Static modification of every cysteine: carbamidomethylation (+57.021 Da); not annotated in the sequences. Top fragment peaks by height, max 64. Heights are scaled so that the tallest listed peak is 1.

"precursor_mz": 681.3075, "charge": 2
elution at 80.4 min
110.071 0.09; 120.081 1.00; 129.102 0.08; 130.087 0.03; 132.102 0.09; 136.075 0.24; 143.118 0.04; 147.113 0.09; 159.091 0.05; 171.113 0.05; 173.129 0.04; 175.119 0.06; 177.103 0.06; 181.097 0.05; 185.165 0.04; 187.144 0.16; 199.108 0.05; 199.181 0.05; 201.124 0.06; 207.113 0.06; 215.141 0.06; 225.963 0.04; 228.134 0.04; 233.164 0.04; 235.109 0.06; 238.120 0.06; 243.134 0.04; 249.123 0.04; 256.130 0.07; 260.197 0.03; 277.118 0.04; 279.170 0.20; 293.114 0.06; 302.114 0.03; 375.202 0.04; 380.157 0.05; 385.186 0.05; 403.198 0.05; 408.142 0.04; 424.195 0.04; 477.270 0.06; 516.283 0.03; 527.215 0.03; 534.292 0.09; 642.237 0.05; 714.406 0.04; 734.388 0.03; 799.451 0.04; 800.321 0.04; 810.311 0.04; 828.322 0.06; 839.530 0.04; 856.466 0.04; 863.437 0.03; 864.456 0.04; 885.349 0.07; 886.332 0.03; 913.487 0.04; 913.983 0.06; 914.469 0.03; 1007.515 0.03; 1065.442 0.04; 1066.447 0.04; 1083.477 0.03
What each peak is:
- 132.102: y1 +L
- 279.170: y2 +F
- 477.270: y4 +PT
- 534.292: y5 +G
- 235.109: b2 +FS
- 527.215: b4 +YE
- 642.237: b5 +D
- 828.322: b6 +W
- 885.349: b7 +G
- 516.283: y5-H2O
- 380.157: b3-H2O
- 810.311: b6-H2O
- 1065.442: b9-H2O
- 207.113: a2
- 800.321: a6
- 171.113: internal PT-CO
- 181.097: internal PT-H2O
- 199.108: internal PT
- 238.120: internal GPT-H2O
- 249.123: internal TF
- 256.130: internal GPT
- 293.114: internal YE
- 302.114: internal DW
- 403.198: internal GPTF
- 408.142: internal YED
- 120.081: F immonium
- 136.075: Y immonium
- 159.091: W immonium
- 1066.447: b9-H2O 13C
Possible identities:
1. FSYEDWGPTFL (prob. 0.99)
Modified residues: none
Formula: C67H84N12O19
Calculated monoisotopic mass: 1360.5976 Da
Precursor error: +2.1 ppm
Explained intensity: 62%
Backbone bonds with an ion: 7 of 10
Residues the ladder does not order: F1-S2, Y3-E4, P8-T9

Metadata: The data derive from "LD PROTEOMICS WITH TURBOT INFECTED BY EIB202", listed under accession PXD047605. Sample: Scophthalmus maximus. Recorded for this sample: material: liver lipid droplets; time: 48 hours post-injection; treatment: PBS injection (control). The digest was prepared with trypsin. Setup: Q Exactive HF, HCD.